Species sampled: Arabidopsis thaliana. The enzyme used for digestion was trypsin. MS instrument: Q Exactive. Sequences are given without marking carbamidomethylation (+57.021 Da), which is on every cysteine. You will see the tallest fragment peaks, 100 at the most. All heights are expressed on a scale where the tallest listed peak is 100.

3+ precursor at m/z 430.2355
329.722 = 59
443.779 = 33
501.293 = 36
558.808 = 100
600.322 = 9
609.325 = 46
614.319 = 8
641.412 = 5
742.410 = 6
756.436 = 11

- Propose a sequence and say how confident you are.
  ATDDLDTRLLR
Confidence in the match: 0.99
Other contenders: none in contention

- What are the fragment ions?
  329.722 [y5 2+], 443.779 [y7 2+], 501.293 [y8 2+], 558.808 [y9 2+], 600.322 [y10-H2O 2+], 609.325 [y10 2+], 641.412 [y5-NH3], 756.436 [y6-NH3]

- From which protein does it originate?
  D-3-phosphoglycerate dehydrogenase 1, chloroplastic (PGDH1, O49485), residues 421 to 431; number of other genes with the same peptide: 1.

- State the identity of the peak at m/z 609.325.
  m/z 609.325 is due to y10 2+, that is, the last 10 residues (TDDLDTRLLR), charge 2+.

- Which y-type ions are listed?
  y5, y7, y8, y9 and y10.

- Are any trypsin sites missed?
  Yes, 1; the enzyme did not cut after R8.